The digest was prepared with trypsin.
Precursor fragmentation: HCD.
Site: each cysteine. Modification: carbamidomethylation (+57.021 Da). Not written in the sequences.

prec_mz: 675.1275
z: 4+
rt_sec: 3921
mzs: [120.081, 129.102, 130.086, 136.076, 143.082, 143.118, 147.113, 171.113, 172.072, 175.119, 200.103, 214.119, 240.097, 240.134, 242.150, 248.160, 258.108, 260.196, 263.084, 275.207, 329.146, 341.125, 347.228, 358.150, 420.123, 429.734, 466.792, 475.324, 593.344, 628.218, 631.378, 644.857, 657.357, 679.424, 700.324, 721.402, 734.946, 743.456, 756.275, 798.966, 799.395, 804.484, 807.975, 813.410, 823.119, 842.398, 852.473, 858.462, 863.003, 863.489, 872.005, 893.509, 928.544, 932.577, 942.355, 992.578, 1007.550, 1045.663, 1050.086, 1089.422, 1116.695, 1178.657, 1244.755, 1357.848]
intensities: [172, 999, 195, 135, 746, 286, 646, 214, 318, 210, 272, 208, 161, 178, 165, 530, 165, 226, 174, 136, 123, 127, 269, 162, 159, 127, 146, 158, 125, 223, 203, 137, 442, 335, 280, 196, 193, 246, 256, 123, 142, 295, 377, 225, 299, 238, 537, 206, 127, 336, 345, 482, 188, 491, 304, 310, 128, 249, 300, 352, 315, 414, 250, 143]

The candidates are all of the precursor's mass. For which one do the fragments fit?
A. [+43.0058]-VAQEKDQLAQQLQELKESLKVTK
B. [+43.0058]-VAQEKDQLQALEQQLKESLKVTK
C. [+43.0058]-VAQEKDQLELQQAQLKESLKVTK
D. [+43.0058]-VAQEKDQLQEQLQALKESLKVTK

Option: D; peptide: [+43.0058]-VAQEKDQLQEQLQALKESLKVTK.

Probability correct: 99%
Fragment matches: 129.102 [y1-H2O+], 130.086 [y1-NH3+], 143.082 [b1+], 147.113 [y1+], 200.103 [internal AQ], 214.119 [b2+], 240.097 [internal QE-H2O], 242.150 [internal QL], 248.160 [y2+], 258.108 [internal QE], 329.146 [internal AQE], 347.228 [y3+], 466.792 [y8++], 475.324 [y4+], 679.424 [y12++], 734.946 [y13-NH3++], 743.456 [y13++], 798.966 [y14-H2O++], 804.484 [y7+], 807.975 [y14++], 842.398 [b7+], 852.473 [y22+++], 863.003 [y15-H2O++], 863.489 [y15-NH3++], 872.005 [y15++], 928.544 [y16++], 932.577 [y8+], 992.578 [y17++], 1045.663 [y9+], 1050.086 [y18++], 1116.695 [y10+], 1178.657 [y20++], 1244.755 [y11+], 1357.848 [y12+]